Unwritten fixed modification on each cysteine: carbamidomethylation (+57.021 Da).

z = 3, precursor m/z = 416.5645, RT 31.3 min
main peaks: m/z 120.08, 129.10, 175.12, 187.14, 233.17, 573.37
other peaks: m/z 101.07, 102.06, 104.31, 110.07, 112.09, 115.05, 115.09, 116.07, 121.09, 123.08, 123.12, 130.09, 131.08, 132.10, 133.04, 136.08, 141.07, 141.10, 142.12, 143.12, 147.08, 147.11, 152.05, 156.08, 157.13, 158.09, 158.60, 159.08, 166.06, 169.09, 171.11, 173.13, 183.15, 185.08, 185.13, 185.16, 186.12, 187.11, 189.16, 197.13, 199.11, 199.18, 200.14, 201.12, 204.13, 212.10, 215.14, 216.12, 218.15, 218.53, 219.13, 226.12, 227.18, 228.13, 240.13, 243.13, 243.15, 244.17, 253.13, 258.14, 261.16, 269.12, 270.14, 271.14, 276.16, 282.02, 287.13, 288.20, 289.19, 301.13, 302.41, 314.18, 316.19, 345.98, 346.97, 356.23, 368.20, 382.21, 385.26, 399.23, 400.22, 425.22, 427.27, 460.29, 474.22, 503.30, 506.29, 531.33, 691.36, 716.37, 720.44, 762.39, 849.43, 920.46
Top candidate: TLLASACK[GG]AAK
Confidence in the match: very high
Calculated mass: 1246.6704 Da; Precursor error: +1.1 ppm; Matched intensity: 22%; Cleavages seen: 9 of 10; Protein match: Elongator complex protein 2 (ELP2, Q6IA86); Position in protein: 580-590; Species: Homo sapiens; Measured neutral mass: 1246.672 Da
Fragment annotation:
y1	147.11
y2	218.15
y3	289.19
y4	531.33
y5	691.36
y6	762.39
y7	849.43
y7++	425.22
y8	920.46
b2	215.14
y1-H2O	129.10
y1-NH3	130.09
y2-H2O	200.14
y2-NH3	201.12
b2-H2O	197.13
a2	187.14
immonium C(cam)	133.04

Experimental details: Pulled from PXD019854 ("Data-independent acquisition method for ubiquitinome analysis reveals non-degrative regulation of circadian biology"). Sample: Homo sapiens. Experimental condition: strain: U2OS; material: cells; treatment: MG132 (proteasome inhibitor); dose: 10 µM; time: 4 h; medium: DMEM with 10% fetal bovine serum; extract: diGly (K-ε-GG) antibody enrichment; fraction: pool P1. Peptides were generated by digestion with trypsin. Acquisition: HCD on Q Exactive.